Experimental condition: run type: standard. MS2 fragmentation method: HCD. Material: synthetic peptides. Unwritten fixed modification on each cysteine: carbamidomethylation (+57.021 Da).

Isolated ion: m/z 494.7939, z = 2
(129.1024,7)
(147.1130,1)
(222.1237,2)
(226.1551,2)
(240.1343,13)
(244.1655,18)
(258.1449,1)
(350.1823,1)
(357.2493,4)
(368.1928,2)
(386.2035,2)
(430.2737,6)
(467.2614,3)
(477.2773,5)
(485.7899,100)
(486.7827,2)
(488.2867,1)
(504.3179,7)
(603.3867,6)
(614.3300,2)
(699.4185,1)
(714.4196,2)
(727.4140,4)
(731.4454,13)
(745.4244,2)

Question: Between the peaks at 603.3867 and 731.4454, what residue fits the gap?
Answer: A difference of 128.0587 is observed; it matches glutamine (Q), residue mass 128.0586.

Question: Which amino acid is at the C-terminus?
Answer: K = lysine.

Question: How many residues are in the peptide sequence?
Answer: The peptide is 8 residues long.

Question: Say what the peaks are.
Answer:
y1 +K 147.1130
y2 +P 244.1655
y3 +L 357.2493
y4 +F 504.3179
y5 +V 603.3867
y6 +Q 731.4454
y7++ +K 430.2737
b2 +EK 258.1449
b3 +Q 386.2035
b6 +VFL 745.4244
y1-H2O 129.1024
y2-H2O 226.1551
y6-NH3 714.4196
b2-H2O 240.1343
b3-H2O 368.1928
b4-H2O 467.2614
b5-H2O 614.3300
b6-H2O 727.4140
prec-H2O++ 485.7899
int. QVFL 488.2867

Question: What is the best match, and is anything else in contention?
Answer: EKQVFLPK, 99%